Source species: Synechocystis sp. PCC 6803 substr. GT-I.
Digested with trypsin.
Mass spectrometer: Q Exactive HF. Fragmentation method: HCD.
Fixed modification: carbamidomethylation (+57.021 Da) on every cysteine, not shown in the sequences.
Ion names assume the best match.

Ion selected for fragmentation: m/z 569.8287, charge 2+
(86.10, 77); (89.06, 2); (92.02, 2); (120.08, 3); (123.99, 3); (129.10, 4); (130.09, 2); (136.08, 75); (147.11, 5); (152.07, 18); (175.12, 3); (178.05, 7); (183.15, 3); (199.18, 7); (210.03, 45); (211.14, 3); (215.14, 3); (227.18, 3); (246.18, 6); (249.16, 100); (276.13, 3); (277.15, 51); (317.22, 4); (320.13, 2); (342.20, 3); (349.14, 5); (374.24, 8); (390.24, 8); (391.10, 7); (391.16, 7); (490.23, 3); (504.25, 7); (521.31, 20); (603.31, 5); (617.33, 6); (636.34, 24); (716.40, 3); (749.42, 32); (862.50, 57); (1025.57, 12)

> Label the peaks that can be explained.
{"immonium L/I": 86.10, "immonium F": 120.08, "y1-H2O": 129.10, "y1-NH3": 130.09, "immonium Y": 136.08, "y1": 147.11, "int LL-CO": 199.18, "int LL": 227.18, "y2": 246.18, "a2": 249.16, "int FGA": 276.13, "b2": 277.15, "y3": 317.22, "int DFG": 320.13, "int LLD": 342.20, "y4": 374.24, "b3": 390.24, "int DFGA": 391.16, "y5": 521.31, "y6": 636.34, "y7": 749.42, "y8": 862.50, "y9": 1025.57}

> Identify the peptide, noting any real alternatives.
LYLLDFGAVK [99%]

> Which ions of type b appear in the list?
b2 and b3.

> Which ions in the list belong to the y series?
y1, y2, y3, y4, y5, y6, y7, y8 and y9.

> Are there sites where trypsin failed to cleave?
Zero missed sites.